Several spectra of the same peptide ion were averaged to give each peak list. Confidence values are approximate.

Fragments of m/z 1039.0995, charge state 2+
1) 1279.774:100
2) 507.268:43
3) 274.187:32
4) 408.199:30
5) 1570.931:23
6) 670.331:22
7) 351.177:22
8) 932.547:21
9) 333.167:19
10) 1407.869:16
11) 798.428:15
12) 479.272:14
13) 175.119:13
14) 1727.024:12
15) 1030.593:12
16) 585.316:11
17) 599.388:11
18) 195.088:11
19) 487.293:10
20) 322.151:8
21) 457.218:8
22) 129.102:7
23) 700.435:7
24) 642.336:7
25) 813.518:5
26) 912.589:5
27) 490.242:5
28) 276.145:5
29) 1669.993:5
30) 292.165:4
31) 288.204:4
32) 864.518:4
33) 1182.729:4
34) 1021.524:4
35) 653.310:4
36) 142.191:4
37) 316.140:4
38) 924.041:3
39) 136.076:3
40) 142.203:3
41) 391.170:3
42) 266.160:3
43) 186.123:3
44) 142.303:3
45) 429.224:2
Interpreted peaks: 136.08: immonium Y | 175.12: y1 | 186.12: a2 | 195.09: HG internal | 288.20: y2 | 292.17: YK internal | 333.17: b3-H2O | 351.18: b3 | 391.17: b4-NH3 | 408.20: b4 | 457.22: HGVY internal | 479.27: a5 | 490.24: b5-NH3 | 507.27: b5 | 599.39: y5 | 642.34: a6 | 653.31: b6-NH3 | 670.33: b6 | 700.44: y6 | 798.43: b7 | 813.52: y7 | 912.59: y8 | 932.55: y17(2+) | 1030.59: p-NH3(2+) | 1182.73: y11 | 1279.77: y12 | 1407.87: y13 | 1570.93: y14 | 1669.99: y15 | 1727.02: y16
Putative IDs:
#1 NVHGVYKPGNVVLTPTILR (0.99)
Mods: none; Share of listed intensity explained: 81%; Order taken from the database: N1-V2, G9-V11, P15-I17

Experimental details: Sample origin: Escherichia coli. Tandem mass spectra were obtained by HCD.